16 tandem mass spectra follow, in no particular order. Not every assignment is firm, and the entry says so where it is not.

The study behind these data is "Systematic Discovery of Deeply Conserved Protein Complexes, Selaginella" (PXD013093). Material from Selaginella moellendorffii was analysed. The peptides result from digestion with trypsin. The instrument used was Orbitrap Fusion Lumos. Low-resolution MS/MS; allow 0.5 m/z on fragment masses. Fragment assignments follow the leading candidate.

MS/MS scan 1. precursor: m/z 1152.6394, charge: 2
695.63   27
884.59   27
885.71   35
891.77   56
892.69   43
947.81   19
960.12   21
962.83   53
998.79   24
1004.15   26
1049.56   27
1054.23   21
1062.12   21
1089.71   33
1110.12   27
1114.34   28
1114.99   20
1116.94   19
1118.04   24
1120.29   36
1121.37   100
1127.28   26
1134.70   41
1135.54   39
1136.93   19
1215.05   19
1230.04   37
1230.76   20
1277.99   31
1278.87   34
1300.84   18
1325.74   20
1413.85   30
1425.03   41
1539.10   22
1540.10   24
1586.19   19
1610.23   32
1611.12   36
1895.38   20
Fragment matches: 695.63 b8 | 891.77 y8 | 947.81 y19++ | 962.83 y9 | 1004.15 y20++ | 1277.99 y12 | 1413.85 b15 | 1425.03 y13 | 1539.10 y14 | 1540.10 y14 13C | 1586.19 b17 | 1610.23 y15 | 1611.12 y15 13C
Top candidate: ALLIGGGIANFTDVAATFNGIIR (90%)
Calculated monoisotopic mass: 2303.2638 Da; Error: +0.2 ppm; Share of listed intensity explained: 34%

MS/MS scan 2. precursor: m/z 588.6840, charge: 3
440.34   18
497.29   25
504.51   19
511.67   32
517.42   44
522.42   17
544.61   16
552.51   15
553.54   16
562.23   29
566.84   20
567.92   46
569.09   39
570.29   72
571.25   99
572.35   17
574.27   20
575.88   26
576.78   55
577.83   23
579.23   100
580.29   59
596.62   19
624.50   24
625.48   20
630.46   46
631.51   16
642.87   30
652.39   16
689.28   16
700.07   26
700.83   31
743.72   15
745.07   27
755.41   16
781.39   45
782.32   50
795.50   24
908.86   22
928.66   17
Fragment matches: 511.67 b11++ | 517.42 y4 | 567.92 b12++ | 624.50 b13++ | 630.46 y5 | 631.51 y5 13C | 689.28 b14++ or y13-H2O++ | 743.72 y6 | 795.50 b16++
Top candidate: KVAALPDGGVLLLENVR (90%)
Calculated monoisotopic mass: 1763.0305 Da; Error: -0.2 ppm; Share of listed intensity explained: 21%

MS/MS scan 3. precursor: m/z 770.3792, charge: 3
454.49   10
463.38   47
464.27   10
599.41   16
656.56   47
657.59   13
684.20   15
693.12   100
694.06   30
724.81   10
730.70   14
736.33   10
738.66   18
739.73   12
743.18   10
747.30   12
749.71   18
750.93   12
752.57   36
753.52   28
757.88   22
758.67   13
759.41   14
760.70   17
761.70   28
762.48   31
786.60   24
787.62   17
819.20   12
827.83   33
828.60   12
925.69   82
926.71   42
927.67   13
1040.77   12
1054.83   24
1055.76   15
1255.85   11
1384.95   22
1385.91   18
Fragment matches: 463.38 y9++ | 656.56 y6 or y13++ | 684.20 b13-H2O++ | 693.12 b13++ | 757.88 y7 | 762.48 y15++ | 786.60 b7 | 827.83 b16++ | 925.69 y9 | 926.71 y9 13C | 1054.83 y10 | 1255.85 b12 | 1384.95 b13 | 1385.91 b13 13C
Top candidate: DKENADLPDGSIEPATPPSEVK (90%)
Calculated monoisotopic mass: 2308.1071 Da; Error: +3.8 ppm; Share of listed intensity explained: 56%

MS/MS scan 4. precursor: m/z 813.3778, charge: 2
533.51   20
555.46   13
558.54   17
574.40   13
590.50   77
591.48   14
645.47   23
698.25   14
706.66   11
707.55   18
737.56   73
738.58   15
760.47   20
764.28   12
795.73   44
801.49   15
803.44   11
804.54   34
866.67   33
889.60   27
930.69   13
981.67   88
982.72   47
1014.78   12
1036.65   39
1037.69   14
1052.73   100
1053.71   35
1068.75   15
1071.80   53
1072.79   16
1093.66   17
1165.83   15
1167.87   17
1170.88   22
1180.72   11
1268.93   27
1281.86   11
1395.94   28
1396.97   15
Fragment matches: 533.51 y5 | 574.40 b5 | 590.50 y6 | 591.48 y6 13C | 645.47 b6 | 737.56 y7 | 738.58 y7 13C | 760.47 b7 | 764.28 y14++ | 804.54 parent-H2O++ | 866.67 y8 | 889.60 b8 | 981.67 y9 | 982.72 y9 13C | 1036.65 b9 | 1037.69 b9 13C | 1052.73 y10 | 1053.71 y10 13C | 1093.66 b10 | 1165.83 y11 | 1180.72 b11 | 1395.94 y13 | 1396.97 y13 13C
Top candidate: VMDDLADEFGSGTLR (99%)
Calculated monoisotopic mass: 1624.7403 Da; Error: +0.5 ppm; Share of listed intensity explained: 70%

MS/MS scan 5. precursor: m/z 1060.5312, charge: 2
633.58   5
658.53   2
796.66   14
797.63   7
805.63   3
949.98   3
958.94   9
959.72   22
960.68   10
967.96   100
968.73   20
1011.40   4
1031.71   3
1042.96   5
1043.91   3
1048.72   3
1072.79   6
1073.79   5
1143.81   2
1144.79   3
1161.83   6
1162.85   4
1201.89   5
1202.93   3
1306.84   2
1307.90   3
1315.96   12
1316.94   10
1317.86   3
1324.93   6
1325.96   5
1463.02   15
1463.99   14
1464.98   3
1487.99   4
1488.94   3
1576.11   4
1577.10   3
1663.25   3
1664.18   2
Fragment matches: 633.58 y6 | 796.66 y7 | 797.63 y7 13C | 805.63 b8 | 958.94 y17-H2O++ | 959.72 y8 | 960.68 y8 13C | 967.96 y17++ | 1011.40 y18++ | 1031.71 b10-NH3 | 1048.72 b10 | 1072.79 y9 | 1073.79 y9 13C | 1143.81 b11-H2O | 1144.79 b11-NH3 | 1161.83 b11 | 1162.85 b11 13C | 1201.89 y10 | 1202.93 y10 13C | 1306.84 b12-H2O | 1307.90 b12-NH3 | 1315.96 y11 | 1316.94 y11 13C | 1324.93 b12 | 1325.96 b12 13C | 1463.02 y12 | 1463.99 y12 13C | 1487.99 b13 | 1488.94 b13 13C | 1576.11 y13 | 1577.10 y13 13C | 1663.25 y14 | 1664.18 y14 13C
Top candidate: VSPSSSLFNELYYTNSAIK (99%)
Calculated monoisotopic mass: 2119.0474 Da; Error: +0.2 ppm; Share of listed intensity explained: 89%

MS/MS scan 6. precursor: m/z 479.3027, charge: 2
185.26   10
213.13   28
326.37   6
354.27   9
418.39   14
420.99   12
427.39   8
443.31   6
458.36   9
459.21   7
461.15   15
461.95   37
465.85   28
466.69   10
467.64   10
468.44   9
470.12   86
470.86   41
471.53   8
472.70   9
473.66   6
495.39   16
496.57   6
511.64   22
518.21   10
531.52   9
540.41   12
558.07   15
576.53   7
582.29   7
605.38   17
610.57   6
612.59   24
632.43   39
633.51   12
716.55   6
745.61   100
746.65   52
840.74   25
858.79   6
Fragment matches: 185.26 a2 | 213.13 b2 | 326.37 b3 | 418.39 y4 | 420.99 b8++ or y8-H2O++ | 427.39 b4 | 470.12 parent-H2O++ | 531.52 y5 | 540.41 b5 | 632.43 y6 | 633.51 y6 13C | 745.61 y7 | 746.65 y7 13C | 840.74 b8 | 858.79 y8
Top candidate: VLLTLDGKV (99%)
Calculated monoisotopic mass: 956.5906 Da; Error: +0.2 ppm; Share of listed intensity explained: 55%

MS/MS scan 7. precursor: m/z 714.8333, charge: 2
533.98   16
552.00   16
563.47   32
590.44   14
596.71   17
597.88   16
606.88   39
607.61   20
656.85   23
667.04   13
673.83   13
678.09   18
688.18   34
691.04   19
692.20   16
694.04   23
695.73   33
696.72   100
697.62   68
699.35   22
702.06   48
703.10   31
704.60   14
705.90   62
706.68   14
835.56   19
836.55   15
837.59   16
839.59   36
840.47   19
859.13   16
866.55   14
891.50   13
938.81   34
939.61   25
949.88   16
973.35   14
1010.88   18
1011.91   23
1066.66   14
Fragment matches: 533.98 y9++ | 563.47 y5 | 590.44 b5 | 705.90 parent-H2O++ | 839.59 y7 | 840.47 y7 13C | 866.55 b7 | 938.81 y8 | 939.61 y8 13C | 1066.66 y9
Top candidate: C(+57.02)TTQVEFPSFGR (90%)
Calculated monoisotopic mass: 1427.6503 Da; Error: +1.2 ppm; Share of listed intensity explained: 26%

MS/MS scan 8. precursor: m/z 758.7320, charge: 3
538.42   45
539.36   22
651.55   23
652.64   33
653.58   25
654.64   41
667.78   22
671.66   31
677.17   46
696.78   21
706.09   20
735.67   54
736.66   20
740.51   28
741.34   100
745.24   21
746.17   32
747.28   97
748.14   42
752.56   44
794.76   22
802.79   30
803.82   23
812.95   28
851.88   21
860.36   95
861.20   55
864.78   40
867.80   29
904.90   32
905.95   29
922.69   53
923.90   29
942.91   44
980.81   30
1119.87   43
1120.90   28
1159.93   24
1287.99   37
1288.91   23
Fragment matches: 538.42 y4 | 651.55 y5 | 671.66 b6 | 677.17 b12++ | 696.78 b13-H2O++ | 745.24 y13-H2O++ | 752.56 y6 | 802.79 y14++ | 860.36 b16-H2O++ | 867.80 b8 | 922.69 y8 | 942.91 b17++ | 980.81 b9
Top candidate: QPFGQIPVLENEGLTLFESR (90%)
Calculated monoisotopic mass: 2273.1692 Da; Error: +2.2 ppm; Share of listed intensity explained: 35%

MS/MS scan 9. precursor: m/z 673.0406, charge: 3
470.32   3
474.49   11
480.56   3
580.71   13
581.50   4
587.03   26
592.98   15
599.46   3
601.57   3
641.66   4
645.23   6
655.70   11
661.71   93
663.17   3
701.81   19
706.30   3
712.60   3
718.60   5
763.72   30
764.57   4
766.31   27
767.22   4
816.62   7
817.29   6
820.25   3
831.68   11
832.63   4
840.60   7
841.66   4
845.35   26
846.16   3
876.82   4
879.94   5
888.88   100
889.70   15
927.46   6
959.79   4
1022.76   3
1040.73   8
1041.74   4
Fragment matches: 474.49 y4 | 580.71 y10++ | 587.03 y16-H2O+++ | 592.98 y16+++ | 599.46 b6-NH3 | 645.23 y11++ | 701.81 y12++ | 712.60 b7-NH3 | 718.60 y6 | 763.72 b14-H2O++ | 766.31 y13++ | 816.62 y14++ | 831.68 y7 | 832.63 y7 13C | 840.60 b8-H2O | 841.66 b8-H2O 13C | 845.35 y15++ | 888.88 y16++ | 959.79 y8 | 1040.73 b10-H2O | 1041.74 b10-H2O 13C
Top candidate: QISGTELESLKLEDIITK (99%)
Calculated monoisotopic mass: 2016.0991 Da; Error: +0.5 ppm; Share of listed intensity explained: 65%

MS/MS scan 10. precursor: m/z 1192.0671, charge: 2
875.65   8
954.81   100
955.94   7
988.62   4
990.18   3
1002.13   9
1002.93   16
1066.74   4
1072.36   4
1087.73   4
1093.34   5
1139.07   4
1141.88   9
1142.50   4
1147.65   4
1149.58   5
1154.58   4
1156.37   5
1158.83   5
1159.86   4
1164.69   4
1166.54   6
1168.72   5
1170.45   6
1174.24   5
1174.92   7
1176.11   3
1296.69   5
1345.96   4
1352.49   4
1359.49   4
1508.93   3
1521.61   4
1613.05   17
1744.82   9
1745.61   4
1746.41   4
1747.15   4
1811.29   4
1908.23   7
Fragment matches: 875.65 y7 | 954.81 y17++ | 990.18 y18++ | 1087.73 y9 | 1149.58 b12-H2O | 1296.69 b13 | 1345.96 y11 | 1508.93 b15 | 1613.05 y14 | 1908.23 y17
Top candidate: ESSTAPPTPAVEEPDFPDEIVR (90%)
Calculated monoisotopic mass: 2382.1227 Da; Error: -1.3 ppm; Share of listed intensity explained: 50%

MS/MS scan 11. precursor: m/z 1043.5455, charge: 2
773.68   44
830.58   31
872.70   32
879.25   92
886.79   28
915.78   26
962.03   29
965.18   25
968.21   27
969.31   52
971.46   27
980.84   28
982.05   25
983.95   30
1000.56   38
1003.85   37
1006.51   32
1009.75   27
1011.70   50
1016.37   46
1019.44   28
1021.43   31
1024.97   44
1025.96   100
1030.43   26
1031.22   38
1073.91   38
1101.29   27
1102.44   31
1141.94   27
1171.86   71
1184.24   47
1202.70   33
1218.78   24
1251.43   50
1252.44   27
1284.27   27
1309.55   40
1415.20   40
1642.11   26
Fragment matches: 773.68 y7 | 879.25 y16++ | 886.79 y8 | 915.78 b9 | 1171.86 y10 | 1642.11 b15
Top candidate: TIDQGADTIVWLSLQPNSK (90%)
Calculated monoisotopic mass: 2085.0742 Da; Error: +1.1 ppm; Share of listed intensity explained: 19%

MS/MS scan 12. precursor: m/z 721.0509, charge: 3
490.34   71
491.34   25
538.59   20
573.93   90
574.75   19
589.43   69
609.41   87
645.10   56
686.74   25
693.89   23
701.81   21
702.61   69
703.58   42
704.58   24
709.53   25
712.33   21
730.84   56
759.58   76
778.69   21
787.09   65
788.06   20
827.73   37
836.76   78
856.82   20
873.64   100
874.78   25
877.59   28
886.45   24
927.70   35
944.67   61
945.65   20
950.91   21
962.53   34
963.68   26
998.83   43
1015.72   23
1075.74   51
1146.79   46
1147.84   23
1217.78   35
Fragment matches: 490.34 y4 or b5 | 538.59 b10++ | 573.93 b11++ | 589.43 y5 | 609.41 b12++ | 645.10 b13++ | 701.81 b14++ | 702.61 y6 | 730.84 b15++ | 759.58 y7 | 787.09 b16++ | 827.73 b17-H2O++ or y16-H2O++ | 836.76 y16++ or b17++ | 873.64 y8 | 874.78 y8 13C | 886.45 y17++ | 944.67 y9 | 945.65 y9 13C | 950.91 b19++ | 962.53 b9 | 963.68 b9 13C | 1015.72 y10 | 1075.74 b10 | 1146.79 b11 | 1147.84 b11 13C | 1217.78 b12
Top candidate: YGGLVTIEEIAAANGIVDLDK (99%)
Calculated monoisotopic mass: 2160.1314 Da; Error: -0.3 ppm; Share of listed intensity explained: 78%

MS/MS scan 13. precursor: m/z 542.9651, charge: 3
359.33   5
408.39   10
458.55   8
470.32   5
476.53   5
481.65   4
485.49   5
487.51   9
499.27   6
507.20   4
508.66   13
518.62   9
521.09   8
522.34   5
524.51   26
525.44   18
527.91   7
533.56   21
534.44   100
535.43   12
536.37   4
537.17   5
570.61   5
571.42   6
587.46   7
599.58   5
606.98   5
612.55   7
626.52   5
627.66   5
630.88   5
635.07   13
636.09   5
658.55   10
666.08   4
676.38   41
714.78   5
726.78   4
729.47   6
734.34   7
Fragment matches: 359.33 y3 | 458.55 y4 | 470.32 b5 | 508.66 y10++ | 587.46 y5 | 612.55 b7 | 635.07 b14++ | 658.55 y6 | 729.47 y7
Top candidate: AADVLAAANTAAEVALR (99%)
Calculated monoisotopic mass: 1625.8737 Da; Error: -0.1 ppm; Share of listed intensity explained: 17%

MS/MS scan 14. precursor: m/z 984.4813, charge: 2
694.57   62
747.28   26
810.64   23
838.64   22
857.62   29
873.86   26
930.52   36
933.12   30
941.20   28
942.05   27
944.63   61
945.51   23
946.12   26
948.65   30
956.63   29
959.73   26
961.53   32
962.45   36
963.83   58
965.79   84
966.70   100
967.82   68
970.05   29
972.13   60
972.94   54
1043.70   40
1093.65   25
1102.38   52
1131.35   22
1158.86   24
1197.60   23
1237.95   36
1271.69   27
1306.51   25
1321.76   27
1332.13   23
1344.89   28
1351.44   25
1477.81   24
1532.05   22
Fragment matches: 694.57 y7 | 810.64 b6 | 857.62 y8 | 944.63 y9 | 945.51 y9 13C | 1043.70 y10 | 1093.65 b9-H2O | 1158.86 y11 | 1344.89 y12
Top candidate: VVYVYWDVSYGGAAQYK (90%)
Calculated monoisotopic mass: 1966.9465 Da; Error: +0.8 ppm; Share of listed intensity explained: 22%

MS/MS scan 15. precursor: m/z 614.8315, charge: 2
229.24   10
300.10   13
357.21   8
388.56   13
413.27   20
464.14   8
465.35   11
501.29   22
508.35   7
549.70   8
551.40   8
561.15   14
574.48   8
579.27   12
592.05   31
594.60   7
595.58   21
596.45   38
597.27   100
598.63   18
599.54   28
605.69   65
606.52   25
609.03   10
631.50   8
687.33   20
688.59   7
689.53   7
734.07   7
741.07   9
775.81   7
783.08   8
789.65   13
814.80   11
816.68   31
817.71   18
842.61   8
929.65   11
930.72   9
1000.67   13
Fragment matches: 229.24 b2 | 300.10 b3 | 413.27 b4 | 465.35 y8++ | 599.54 b6 | 605.69 parent-H2O++ | 687.33 y6 | 816.68 y7 | 817.71 y7 13C | 842.61 b8 | 929.65 y8 | 1000.67 y9
Top candidate: DLAIEGNEVIR (65%); alternatively DLALEGNEVIR (35%)
Leucine and isoleucine cannot be told apart here.

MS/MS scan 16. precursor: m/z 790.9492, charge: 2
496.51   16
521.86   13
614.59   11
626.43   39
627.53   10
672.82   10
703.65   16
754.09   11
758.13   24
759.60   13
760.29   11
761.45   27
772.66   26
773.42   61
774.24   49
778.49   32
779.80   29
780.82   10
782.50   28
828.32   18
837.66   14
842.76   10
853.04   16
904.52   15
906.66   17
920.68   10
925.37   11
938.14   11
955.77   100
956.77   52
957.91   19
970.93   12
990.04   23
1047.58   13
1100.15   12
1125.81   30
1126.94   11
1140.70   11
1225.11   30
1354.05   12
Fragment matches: 496.51 b5-NH3 | 626.43 b6 | 627.53 b6 13C | 955.77 y9 | 956.77 y9 13C | 1125.81 y11 | 1126.94 y11 13C | 1225.11 y12 | 1354.05 y13
Top candidate: NLEVGIPALLEDGIK (90%)
Calculated monoisotopic mass: 1579.8821 Da; Error: +1.1 ppm; Share of listed intensity explained: 34%